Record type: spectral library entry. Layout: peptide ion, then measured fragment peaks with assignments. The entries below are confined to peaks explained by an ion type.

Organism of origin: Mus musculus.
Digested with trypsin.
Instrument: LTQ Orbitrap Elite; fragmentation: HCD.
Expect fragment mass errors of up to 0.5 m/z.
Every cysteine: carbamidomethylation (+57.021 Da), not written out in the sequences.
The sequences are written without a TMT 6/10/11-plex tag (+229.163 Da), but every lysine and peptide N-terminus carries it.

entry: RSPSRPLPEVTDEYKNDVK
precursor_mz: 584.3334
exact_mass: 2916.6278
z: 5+
mass_to_charge: [136.08, 376.28, 417.58, 475.35, 522.31, 531.36, 590.39, 625.39, 677.42, 687.40, 704.44, 734.94, 738.78, 782.97, 785.46, 815.47, 847.50]
rel_int: [67, 72, 46, 54, 31, 47, 33, 100, 21, 19, 38, 49, 18, 49, 46, 18, 27]
assignment: ["imm Y", "y1", "b9^3+", "y2", "b12^3+", "y5^2+", "y3", "b9^2+", "y7^2+", "y4-17", "y4", "y8^2+", "b15^3+", "b12^2+", "y9^2+", "b17^3+", "b13^2+"]
Confidence in the match: 0.99

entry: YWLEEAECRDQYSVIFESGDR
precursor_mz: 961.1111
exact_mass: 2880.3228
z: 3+
mass_to_charge: [120.08, 136.08, 158.09, 159.09, 175.12, 272.18, 365.24, 393.23, 417.18, 434.20, 563.26, 579.32, 692.42, 710.34, 821.48, 823.44, 866.44, 922.53, 950.54, 966.50, 1009.56, 1021.59, 1150.64, 1300.73, 1301.75]
rel_int: [25, 23, 21, 57, 100, 17, 43, 62, 15, 56, 17, 42, 20, 28, 29, 26, 20, 18, 29, 20, 22, 18, 15, 21, 16]
assignment: ["imm F", "imm Y", "y1-17", "imm W", "y1", "y2-18", "a1", "b1", "y4-17", "y4", "y5", "b2", "b3", "y6", "b4", "y7", "y14^2+", "y8", "b5", "y16^2+", "y9", "b6", "b7", "y11", "y11 13C"]
Confidence in the match: 0.99

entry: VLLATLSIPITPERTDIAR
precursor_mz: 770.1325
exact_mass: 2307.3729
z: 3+
mass_to_charge: [171.11, 175.12, 246.16, 301.24, 329.24, 359.24, 442.33, 555.42, 626.46, 727.52, 868.59, 927.67, 1268.81, 1269.78, 1754.02]
rel_int: [24, 100, 29, 76, 69, 87, 67, 53, 52, 84, 29, 37, 34, 32, 31]
assignment: ["y3-18^2+", "y1", "y2", "a1", "b1", "y3", "b2", "b3", "b4", "b5", "y16-18^2+", "b7", "y11", "y11 13C", "y16"]
Confidence in the match: 0.99